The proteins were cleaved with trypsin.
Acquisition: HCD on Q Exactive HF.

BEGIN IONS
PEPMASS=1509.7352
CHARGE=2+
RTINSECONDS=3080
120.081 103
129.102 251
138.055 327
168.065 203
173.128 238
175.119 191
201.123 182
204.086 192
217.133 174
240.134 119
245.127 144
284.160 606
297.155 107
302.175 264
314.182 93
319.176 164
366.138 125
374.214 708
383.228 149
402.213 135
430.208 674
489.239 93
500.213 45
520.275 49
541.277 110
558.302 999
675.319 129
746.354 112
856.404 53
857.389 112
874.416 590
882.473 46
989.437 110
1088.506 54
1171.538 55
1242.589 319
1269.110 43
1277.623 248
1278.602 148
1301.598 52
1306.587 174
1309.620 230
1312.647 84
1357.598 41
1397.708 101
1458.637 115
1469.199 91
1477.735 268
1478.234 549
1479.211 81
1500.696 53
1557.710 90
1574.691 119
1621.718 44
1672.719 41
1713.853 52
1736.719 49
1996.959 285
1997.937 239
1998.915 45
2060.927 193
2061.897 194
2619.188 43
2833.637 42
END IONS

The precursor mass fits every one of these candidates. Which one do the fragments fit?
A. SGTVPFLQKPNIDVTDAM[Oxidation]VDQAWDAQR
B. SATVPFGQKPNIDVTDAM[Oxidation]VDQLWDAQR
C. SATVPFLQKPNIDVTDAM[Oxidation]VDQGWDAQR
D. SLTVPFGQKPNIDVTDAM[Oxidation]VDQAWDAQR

Selected: D, SLTVPFGQKPNIDVTDAM[Oxidation]VDQAWDAQR. Matched b and y ions stand at 11 for A, 4 for B, 4 for C and 14 for D.

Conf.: 99%
Peak assignments: 558.30 = internal-PFGQK | 374.21 = y3 | 430.21 = internal-PFGQ | 284.16 = b3-18 | 874.42 = y7 | 1478.23 = p-64^2 iso1 | 1242.59 = y11-64 | 1477.74 = p-64^2 | 302.18 = b3 | 1277.62 = y23-64^2 | 173.13 = a2 | 1309.62 = y23^2 | 2060.93 = y18 | 175.12 = y1 | 201.12 = b2 | 1306.59 = y11 | 383.23 = b4-18 | 675.32 = y5 | 746.35 = y6 | 857.39 = y7-17 | 989.44 = y8 | 120.08 = imm F | 314.18 = internal-GQK | 489.24 = y4 | 1088.51 = y9 | 856.40 = y7-18 | 1621.72 = y14